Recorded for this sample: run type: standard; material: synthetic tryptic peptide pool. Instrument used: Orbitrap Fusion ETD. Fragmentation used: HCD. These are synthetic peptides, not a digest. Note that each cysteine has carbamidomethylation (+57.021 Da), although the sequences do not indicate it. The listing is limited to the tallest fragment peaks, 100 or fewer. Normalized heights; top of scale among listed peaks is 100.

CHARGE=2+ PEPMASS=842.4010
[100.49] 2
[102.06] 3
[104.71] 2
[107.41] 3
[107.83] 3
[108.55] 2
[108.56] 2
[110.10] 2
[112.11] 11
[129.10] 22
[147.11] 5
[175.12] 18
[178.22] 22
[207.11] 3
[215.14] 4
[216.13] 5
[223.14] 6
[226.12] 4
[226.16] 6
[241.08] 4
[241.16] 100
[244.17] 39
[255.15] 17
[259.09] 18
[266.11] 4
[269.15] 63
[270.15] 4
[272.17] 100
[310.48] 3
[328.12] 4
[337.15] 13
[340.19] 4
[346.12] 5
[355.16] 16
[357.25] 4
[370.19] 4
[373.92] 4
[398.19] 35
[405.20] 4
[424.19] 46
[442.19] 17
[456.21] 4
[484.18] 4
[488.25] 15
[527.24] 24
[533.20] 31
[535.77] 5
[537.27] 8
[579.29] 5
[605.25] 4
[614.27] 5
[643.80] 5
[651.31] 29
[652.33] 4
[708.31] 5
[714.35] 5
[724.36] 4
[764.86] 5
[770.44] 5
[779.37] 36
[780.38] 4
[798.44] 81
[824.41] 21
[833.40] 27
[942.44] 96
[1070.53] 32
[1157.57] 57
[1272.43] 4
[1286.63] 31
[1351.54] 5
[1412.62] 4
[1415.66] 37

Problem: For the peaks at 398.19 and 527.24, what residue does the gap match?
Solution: gap=129.05; residue=glutamate (E); residue mass=129.04

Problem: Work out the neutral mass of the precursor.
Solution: It comes to 1682.787 Da, via (m/z − 1.00728) × 2.

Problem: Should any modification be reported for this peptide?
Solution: Yep: an acetaldehyde adduct on the N-terminus.

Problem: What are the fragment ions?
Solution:
175.12 → y1
272.17 → y2
488.25 → y4
651.31 → y5
779.37 → y6
942.44 → y7
1070.53 → y8
535.77 → y8++
1157.57 → y9
579.29 → y9++
1415.66 → y11
764.86 → y12++
269.15 → b2
398.19 → b3
527.24 → b4
614.27 → b5
1412.62 → b11
255.15 → y2-NH3
724.36 → b6-H2O
241.16 → a2
833.40 → parent-H2O++
216.13 → int(SK)
241.08 → int(EE-H2O)
259.09 → int(EE)
328.12 → int(EES-H2O)
346.12 → int(EES)
102.06 → E immonium
270.15 → b2 13C
652.33 → y5 13C
780.38 → y6 13C

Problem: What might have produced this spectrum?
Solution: {"[+26.0157]-ELEESKYQYSEPR": "fairly high, 90%"}

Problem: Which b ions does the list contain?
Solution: b2, b3, b4, b5 and b11.

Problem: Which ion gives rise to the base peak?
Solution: Assignment for m/z 241.16: a2, i.e. the first 2 residues (EL), charge 1+, minus CO.

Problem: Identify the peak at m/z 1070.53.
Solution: Peak m/z 1070.53 -> y8: the last 8 residues (KYQYSEPR), charge 1+.